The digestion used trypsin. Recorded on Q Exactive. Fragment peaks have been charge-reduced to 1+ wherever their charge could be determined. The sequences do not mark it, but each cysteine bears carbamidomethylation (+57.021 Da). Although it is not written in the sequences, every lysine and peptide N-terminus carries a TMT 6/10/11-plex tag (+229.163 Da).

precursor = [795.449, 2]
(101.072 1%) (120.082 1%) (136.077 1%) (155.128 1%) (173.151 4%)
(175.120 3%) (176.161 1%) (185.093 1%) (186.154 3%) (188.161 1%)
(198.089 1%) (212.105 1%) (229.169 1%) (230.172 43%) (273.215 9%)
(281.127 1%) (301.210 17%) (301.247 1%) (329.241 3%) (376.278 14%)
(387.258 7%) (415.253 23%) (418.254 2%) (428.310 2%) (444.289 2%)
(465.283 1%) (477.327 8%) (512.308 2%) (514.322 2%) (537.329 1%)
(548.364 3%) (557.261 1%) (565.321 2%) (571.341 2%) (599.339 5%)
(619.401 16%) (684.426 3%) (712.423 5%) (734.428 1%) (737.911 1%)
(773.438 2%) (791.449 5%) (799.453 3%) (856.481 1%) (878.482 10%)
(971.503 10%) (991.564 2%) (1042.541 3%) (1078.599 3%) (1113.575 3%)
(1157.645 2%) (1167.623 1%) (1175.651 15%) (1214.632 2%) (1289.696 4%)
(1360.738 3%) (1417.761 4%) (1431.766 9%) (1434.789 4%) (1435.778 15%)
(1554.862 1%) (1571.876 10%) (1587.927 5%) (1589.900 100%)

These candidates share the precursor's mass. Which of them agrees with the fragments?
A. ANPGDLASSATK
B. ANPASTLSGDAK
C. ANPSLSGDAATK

Answer: C, ANPSLSGDAATK. The matched b and y ions number 12 for A, 8 for B and 22 for C.

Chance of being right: 99%
Matched peaks: prec 1589.90; intact tag 230.17; b2 415.25; b1 301.21; y4 619.40; y10 1175.65; y1 376.28; b8 971.50; y7 878.48; a1 273.22; y2 477.33; a2 387.26; y6 791.45; b4 599.34; b5 712.42; y11 1289.70; y3 548.36; b9 1042.54; b10 1113.58; a5 684.43; y9 1078.60; b6 799.45; b3 512.31; y8 991.56; y6-H2O 773.44; a4 571.34; b11 1214.63; y10-H2O 1157.65; y5 734.43; int NP 212.11; int PS 185.09; b7 856.48; int PSLSGD 557.26